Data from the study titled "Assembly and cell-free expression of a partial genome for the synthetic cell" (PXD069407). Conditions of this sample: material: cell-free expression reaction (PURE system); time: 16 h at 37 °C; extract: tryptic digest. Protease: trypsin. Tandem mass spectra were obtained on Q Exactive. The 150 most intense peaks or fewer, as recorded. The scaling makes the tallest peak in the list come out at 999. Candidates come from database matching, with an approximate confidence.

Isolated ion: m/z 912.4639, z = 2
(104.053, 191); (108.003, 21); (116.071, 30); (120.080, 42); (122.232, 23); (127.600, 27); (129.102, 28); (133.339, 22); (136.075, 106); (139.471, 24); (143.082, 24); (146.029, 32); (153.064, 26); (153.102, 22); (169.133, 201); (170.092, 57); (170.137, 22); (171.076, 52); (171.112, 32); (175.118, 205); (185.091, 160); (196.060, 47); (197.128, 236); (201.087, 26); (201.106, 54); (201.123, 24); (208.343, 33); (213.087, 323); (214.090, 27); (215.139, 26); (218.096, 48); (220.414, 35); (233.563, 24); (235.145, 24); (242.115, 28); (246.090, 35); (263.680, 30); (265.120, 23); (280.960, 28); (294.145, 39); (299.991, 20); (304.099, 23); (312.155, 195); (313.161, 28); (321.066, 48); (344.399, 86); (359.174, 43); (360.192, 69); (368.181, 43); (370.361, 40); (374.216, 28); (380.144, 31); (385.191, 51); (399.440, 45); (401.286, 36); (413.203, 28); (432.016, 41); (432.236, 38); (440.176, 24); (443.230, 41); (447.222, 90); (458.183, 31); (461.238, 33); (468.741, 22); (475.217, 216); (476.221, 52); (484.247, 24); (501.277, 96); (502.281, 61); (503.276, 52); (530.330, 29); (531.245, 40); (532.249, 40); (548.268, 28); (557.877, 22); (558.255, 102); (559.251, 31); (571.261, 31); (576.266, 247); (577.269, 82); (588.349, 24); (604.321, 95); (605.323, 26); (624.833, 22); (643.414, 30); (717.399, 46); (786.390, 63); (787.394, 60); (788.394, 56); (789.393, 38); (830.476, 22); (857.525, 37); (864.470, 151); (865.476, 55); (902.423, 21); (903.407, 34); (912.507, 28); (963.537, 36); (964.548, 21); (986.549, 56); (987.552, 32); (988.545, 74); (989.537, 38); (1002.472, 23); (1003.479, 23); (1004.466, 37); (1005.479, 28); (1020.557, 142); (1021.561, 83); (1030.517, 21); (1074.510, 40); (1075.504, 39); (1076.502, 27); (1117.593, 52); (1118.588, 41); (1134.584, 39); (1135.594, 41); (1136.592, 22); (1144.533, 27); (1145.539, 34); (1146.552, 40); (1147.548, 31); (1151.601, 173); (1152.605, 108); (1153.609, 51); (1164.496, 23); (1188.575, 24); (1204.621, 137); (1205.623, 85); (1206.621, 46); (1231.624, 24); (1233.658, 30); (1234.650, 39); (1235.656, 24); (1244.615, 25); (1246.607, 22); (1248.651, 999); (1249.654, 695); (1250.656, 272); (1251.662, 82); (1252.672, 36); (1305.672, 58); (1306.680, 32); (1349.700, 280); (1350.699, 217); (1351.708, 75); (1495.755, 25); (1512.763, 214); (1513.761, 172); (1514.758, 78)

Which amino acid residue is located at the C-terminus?
R, that is, arginine.

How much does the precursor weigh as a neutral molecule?
1822.913 Da, obtained as 2 × (m/z − 1.00728).

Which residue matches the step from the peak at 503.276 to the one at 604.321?
The separation is 101.045, consistent with threonine (T) at residue mass 101.048.

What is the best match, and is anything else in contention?
* DPVYTPMGVFITAWAR (prob. 0.99)

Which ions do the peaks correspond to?
104.053 (M immonium), 120.080 (F immonium), 136.075 (Y immonium), 169.133 (int PV-CO), 170.137 (int PV-CO iso1), 175.118 (y1), 185.091 (a2), 197.128 (int PV), 213.087 (b2), 214.090 (b2 iso1), 215.139 (int IT), 265.120 (int YT), 294.145 (b3-H2O), 312.155 (b3), 313.161 (b3 iso1), 360.192 (int PVY), 385.191 (int PMGV), 432.236 (y3), 447.222 (a4), 461.238 (int PVYT), 475.217 (b4), 476.221 (b4 iso1), 503.276 (y4), 548.268 (a5), 558.255 (b5-H2O), 576.266 (b5), 577.269 (b5 iso1), 604.321 (y5), 605.323 (y5 iso1), 624.833 (y11++), 717.399 (y6), 864.470 (y7), 865.476 (y7 iso1), 963.537 (y8), 964.548 (y8 iso1), 1020.557 (y9), 1021.561 (y9 iso1), 1134.584 (y10-NH3), 1135.594 (y10-NH3 iso1), 1136.592 (y10-NH3 iso2), 1151.601 (y10), 1152.605 (y10 iso1), 1153.609 (y10 iso2), 1231.624 (y11-NH3), 1248.651 (y11), 1249.654 (y11 iso1), 1250.656 (y11 iso2), 1251.662 (y11 iso3), 1349.700 (y12), 1350.699 (y12 iso1), 1351.708 (y12 iso2), 1512.763 (y13), 1513.761 (y13 iso1), 1514.758 (y13 iso2)

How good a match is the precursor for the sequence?
We calculate m/z 912.4611, so the error is +3.1 ppm.

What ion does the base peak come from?
For m/z 1248.651, the assignment is y11: the last 11 residues (PMGVFITAWAR), charge 1+.

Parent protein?
DNA polymerase (2, P03680, Bacillus phage), residues 423 to 438.